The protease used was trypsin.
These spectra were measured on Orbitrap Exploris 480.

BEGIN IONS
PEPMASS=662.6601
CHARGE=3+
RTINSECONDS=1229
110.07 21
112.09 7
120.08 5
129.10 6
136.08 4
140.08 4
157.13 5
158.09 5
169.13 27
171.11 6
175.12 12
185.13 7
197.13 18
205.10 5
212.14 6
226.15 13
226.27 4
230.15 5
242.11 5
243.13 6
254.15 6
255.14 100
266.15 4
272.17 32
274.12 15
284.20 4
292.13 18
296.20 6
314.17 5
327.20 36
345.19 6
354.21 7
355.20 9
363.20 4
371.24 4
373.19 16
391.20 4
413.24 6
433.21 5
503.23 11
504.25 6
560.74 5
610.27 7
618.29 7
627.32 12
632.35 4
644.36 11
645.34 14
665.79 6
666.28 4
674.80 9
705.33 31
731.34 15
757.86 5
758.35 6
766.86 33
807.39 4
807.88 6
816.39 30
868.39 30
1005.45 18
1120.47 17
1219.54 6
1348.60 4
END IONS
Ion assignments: y1 175.12, y4 433.21, y5 504.25, y6 618.29, y7 705.33, y8 868.39, y9 1005.45, y9^2 503.23, y10 1120.47, y10^2 560.74, y11 1219.54, y11^2 610.27, y12^2 674.80, y13^2 731.34, y14^2 766.86, y15^2 816.39, b3 242.11, b4 355.20, y1-NH3 158.09, y12-H2O^2 665.79, y12-NH3^2 666.28, y14-H2O^2 757.86, y14-NH3^2 758.35, y15-H2O^2 807.39, y15-NH3^2 807.88, a4 327.20, int(AL-CO) 157.13, int(VA) 171.11, int(AL) 185.13, int(LE) 243.13, int(IVA) 284.20, int(ALE) 314.17, int(VALE) 413.24, immonium H 110.07, immonium R-NH3 112.09, immonium Y 136.08
Suggested sequence: T[Dehydrated]GTIVALEVDHYSNAGNSR [about even, 50%]; alternatively TGT[Dehydrated]IVALEVDHYSNAGNSR [less likely, 35%]
Localization is not certain.